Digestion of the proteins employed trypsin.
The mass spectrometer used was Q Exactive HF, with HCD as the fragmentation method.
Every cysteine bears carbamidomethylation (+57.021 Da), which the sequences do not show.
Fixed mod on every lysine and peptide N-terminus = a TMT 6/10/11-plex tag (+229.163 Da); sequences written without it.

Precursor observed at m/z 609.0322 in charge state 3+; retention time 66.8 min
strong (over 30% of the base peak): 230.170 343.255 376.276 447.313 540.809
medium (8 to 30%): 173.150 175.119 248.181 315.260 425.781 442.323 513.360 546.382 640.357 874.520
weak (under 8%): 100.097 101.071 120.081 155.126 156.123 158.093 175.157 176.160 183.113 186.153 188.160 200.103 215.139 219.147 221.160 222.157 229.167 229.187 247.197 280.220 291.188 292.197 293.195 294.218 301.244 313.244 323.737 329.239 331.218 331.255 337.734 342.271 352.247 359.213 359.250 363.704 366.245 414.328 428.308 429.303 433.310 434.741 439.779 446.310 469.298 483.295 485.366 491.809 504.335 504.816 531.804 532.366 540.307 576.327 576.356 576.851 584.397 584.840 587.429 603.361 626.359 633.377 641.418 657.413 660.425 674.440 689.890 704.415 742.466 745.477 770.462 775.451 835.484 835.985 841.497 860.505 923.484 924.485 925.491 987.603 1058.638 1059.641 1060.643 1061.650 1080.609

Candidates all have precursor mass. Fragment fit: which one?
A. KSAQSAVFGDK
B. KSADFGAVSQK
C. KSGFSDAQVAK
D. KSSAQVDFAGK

Candidate C, KSGFSDAQVAK. Matched b and y ions per candidate: 7 for A, 8 for B, 17 for C and 7 for D.

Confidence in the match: very strong, 99%
Annotated peaks: 101.071 (immonium Q); 120.081 (immonium F); 230.170 (cleaved tag); 294.218 (b1(2+)); 337.734 (b2(2+)); 359.250 (y1-NH3); 366.245 (b3(2+)); 376.276 (y1); 429.303 (y2-H2O); 439.779 (b4(2+)); 447.313 (y2); 483.295 (b5(2+)); 531.804 (b6-H2O(2+)); 540.809 (b6(2+)); 546.382 (y3); 576.327 (b7(2+)); 587.429 (b1); 603.361 (precursor-NH3(3+)); 640.357 (b8(2+)); 657.413 (y4-NH3); 674.440 (y4); 689.890 (b9(2+)); 745.477 (y5); 860.505 (y6); 1080.609 (b6)
Looks chimeric with: LVAAGEAK, 2+, precursor 608.89. Ions: 442.323 (b2); 513.360 (b3); 576.356 (y3); 584.397 (b4); 633.377 (y4); 641.418 (b5); 704.415 (y5); 770.462 (b6); 775.451 (y6); 841.497 (b7); 874.520 (y7)